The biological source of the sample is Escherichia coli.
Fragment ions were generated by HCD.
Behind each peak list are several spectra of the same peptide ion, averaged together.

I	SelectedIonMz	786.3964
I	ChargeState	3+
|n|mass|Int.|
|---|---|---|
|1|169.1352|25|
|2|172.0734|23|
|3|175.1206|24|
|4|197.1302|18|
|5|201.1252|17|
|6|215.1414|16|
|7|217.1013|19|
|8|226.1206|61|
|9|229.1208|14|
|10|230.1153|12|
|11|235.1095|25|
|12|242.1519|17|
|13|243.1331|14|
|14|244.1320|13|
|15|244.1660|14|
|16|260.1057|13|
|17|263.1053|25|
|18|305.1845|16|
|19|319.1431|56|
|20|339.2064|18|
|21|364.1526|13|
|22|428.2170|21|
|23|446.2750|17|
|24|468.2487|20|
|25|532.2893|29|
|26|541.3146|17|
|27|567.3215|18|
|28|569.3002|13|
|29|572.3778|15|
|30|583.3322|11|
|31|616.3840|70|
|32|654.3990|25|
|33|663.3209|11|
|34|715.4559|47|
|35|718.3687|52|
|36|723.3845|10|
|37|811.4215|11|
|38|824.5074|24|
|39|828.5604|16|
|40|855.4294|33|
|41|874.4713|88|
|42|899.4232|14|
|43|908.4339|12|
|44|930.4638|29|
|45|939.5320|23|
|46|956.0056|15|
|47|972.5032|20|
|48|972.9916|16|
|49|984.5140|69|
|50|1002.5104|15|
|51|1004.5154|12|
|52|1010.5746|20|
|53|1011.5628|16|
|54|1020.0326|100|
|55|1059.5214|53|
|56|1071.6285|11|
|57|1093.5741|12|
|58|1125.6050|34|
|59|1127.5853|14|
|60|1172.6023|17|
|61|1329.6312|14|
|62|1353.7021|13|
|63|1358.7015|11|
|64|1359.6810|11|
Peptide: NGFAGYPVVTEENELVGIITGR, carrying a sodium ion in place of a proton (+21.982 Da) at an undetermined site
Probability correct: 0.99
From protein: Inosine-5'-monophosphate dehydrogenase (guaB, P0ADG7)
Ion assignments:
169.1352 internal PV-CO
172.0734 b2
175.1206 y1
197.1302 internal PV
201.1252 internal VT
215.1414 internal IT
243.1331 internal EL
319.1431 b3
446.2750 y4
616.3840 y6
715.4559 y7
718.3687 y13-NH3 2+
874.4713 y16 2+
956.0056 y17 2+
984.5140 y18 2+
1020.0326 y19 2+
1071.6285 y10
1093.5741 y20 2+